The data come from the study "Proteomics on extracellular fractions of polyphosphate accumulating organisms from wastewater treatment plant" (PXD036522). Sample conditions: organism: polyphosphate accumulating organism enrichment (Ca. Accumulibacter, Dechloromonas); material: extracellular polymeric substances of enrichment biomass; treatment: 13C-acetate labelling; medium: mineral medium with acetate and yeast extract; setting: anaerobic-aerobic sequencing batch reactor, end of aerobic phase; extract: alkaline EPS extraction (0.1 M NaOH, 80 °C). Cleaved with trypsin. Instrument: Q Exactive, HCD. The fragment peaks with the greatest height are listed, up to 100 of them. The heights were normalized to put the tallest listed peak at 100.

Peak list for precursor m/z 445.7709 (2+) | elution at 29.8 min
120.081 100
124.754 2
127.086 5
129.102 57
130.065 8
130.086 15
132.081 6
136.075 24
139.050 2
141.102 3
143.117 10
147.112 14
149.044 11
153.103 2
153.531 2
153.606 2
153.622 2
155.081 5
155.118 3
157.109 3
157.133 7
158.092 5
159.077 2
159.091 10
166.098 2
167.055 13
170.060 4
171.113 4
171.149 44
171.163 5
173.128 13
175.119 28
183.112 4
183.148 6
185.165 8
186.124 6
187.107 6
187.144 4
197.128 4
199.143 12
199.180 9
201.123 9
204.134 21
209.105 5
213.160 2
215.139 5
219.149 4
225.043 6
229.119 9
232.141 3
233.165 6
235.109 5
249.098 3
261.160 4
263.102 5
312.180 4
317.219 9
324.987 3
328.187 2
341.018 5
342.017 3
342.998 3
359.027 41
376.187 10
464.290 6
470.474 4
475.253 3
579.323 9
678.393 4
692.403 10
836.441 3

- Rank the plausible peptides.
  1. VVIDFLGK	99%

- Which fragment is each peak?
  [(147.112, "y1+"), (204.134, "y2+"), (317.219, "y3+"), (464.290, "y4+"), (579.323, "y5+"), (692.403, "y6+"), (199.143, "b2+"), (129.102, "y1-H2O+"), (130.086, "y1-NH3+"), (186.124, "y2-H2O+"), (187.107, "y2-NH3+"), (171.149, "a2+"), (328.187, "internal VID"), (376.187, "internal IDF"), (475.253, "internal VIDF"), (120.081, "immonium F")]

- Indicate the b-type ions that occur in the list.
  b2.

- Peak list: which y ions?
  y1, y2, y3, y4, y5 and y6.

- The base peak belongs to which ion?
  Ion immonium F is the peak at m/z 120.081: the immonium ion of phenylalanine.

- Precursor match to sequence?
  Against the calculated m/z of 445.7709, the error is -0.1 ppm.